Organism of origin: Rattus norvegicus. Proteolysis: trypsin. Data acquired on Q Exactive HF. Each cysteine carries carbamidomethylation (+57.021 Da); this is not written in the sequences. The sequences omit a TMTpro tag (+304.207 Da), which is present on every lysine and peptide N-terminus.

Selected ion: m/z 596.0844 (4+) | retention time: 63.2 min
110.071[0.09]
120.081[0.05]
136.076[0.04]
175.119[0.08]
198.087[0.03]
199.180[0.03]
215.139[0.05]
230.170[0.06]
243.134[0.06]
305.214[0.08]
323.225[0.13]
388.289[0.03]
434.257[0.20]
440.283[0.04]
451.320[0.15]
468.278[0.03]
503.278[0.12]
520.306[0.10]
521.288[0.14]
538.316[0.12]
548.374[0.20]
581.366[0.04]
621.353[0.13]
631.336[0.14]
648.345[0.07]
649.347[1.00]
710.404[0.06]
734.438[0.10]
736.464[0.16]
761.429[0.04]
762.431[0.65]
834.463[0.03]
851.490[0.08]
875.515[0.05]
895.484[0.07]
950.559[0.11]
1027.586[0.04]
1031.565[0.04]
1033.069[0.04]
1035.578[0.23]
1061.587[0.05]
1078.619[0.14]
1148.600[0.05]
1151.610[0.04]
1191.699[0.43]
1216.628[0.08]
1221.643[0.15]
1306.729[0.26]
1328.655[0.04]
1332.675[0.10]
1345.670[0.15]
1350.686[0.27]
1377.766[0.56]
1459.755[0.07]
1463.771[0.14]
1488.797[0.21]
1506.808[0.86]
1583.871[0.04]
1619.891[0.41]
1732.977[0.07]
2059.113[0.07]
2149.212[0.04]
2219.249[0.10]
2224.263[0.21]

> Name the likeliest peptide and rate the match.
1. ESQLLEADLQVDKER - firm

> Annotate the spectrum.
mz,ion
649.347,b(3)
1506.808,y(10)
762.431,b(4)
1377.766,y(9)
1191.699,y(7)
1619.891,y(11)
1306.729,y(8)
1488.797,y(10)-H2O
434.257,b(1)
736.464,y(3)
521.288,b(2)
631.336,b(3)-H2O
1078.619,y(6)
621.353,a(3)
503.278,b(2)-H2O
950.559,y(5)
734.438,a(4)
175.119,y(1)
305.214,whole tag
851.490,y(4)
1732.977,y(12)
243.134,int LE
875.515,b(5)
1061.587,y(6)-NH3
215.139,int LE-CO
834.463,y(4)-NH3

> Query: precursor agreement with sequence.
The theoretical value, m/z 596.0847, yields a relative error of -0.4 ppm.

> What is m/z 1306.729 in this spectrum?
The identity of the m/z 1306.729 peak is y(8): the last 8 residues (DLQVDKER), charge 1+.